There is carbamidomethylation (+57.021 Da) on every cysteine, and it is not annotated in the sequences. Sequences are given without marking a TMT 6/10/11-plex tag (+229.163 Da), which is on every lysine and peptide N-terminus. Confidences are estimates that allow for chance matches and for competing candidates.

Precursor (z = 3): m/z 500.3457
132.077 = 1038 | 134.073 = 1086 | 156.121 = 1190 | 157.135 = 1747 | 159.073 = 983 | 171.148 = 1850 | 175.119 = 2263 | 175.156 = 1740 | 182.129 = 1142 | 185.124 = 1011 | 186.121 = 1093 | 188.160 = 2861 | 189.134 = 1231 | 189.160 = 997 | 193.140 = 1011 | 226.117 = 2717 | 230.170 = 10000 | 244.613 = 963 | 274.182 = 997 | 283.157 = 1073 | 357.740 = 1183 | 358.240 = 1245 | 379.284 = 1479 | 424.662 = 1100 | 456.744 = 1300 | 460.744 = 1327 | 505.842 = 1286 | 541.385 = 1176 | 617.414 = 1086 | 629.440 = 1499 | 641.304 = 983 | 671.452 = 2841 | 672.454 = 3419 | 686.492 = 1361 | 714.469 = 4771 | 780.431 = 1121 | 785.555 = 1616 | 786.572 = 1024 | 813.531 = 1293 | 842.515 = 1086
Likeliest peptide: KVVPQIK
Estimated probability: 0.95
Theoretical neutral mass: 1498.0215 Da
Bonds covered: 4 of 6
Stretches of unproven order: K1-V2, I6-K7
Explained peaks: whole tag 230.170; y4++ 357.740; b5++ 505.842; y3+ 617.414; b2+ 686.492; y4+ 714.469; b3+ 785.555; y5+ 813.531

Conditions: The sample: organism: Haematococcus pluvialis; material: extracellular vesicles from culture medium; treatment: high light (350 µmol/m2/s) and sodium acetate (45 mM) stress; extract: exosome protein extraction kit, tryptic peptides; method: TMT labelling, HPLC fractionation, LC-MS/MS. Cleavage enzyme: trypsin.